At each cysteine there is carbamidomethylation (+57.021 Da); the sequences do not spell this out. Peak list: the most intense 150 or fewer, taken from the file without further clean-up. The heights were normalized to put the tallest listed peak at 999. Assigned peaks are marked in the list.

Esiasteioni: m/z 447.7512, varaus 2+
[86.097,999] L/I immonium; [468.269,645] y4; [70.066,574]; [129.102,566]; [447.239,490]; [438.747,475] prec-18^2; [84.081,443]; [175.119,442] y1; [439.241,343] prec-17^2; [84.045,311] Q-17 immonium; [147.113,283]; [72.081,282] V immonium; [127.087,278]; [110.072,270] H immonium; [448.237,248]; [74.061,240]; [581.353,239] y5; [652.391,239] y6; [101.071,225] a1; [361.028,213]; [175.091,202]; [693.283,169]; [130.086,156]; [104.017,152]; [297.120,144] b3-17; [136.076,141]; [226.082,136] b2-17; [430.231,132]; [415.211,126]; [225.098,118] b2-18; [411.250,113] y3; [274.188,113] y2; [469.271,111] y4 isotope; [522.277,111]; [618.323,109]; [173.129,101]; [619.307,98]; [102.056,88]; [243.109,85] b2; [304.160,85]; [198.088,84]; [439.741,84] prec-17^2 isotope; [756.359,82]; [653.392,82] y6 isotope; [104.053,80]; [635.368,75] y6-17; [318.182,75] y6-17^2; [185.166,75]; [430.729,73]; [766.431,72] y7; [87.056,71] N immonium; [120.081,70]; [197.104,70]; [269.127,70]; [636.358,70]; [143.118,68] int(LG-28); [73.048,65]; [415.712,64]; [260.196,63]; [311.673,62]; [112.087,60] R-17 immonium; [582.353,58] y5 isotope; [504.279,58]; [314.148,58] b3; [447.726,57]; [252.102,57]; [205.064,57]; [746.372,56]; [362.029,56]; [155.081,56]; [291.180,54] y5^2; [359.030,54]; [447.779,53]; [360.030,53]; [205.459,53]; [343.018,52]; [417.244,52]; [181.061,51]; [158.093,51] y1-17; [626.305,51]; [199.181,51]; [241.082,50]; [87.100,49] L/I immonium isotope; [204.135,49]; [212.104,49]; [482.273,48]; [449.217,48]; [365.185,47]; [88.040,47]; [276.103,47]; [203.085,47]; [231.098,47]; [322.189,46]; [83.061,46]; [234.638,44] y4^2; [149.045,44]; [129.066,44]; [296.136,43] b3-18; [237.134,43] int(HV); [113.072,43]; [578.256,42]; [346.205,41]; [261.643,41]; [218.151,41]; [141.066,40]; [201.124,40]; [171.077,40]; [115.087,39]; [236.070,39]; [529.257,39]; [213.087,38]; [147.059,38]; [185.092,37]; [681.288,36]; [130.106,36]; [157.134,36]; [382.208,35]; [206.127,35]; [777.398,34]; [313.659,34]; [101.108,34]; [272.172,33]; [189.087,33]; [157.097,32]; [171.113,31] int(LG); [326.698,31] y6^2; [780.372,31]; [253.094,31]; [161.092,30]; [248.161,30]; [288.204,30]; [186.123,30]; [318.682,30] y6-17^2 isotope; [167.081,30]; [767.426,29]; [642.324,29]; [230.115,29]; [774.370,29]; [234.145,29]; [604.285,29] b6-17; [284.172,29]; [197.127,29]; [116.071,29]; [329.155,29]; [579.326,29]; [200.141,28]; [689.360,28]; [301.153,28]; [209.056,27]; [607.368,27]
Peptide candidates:
1. QNALGHVR	confident
Molecular formula: C37H63N15O11
Error: +5.2 ppm
Explained intensity: 41%
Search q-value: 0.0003
Taxon: Homo sapiens
Order taken from the database: none

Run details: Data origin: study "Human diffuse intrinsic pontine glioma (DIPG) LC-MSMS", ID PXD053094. Species: Homo sapiens. Proteins were subjected to digestion with trypsin. Which instrument and fragmentation? Q Exactive HF and HCD.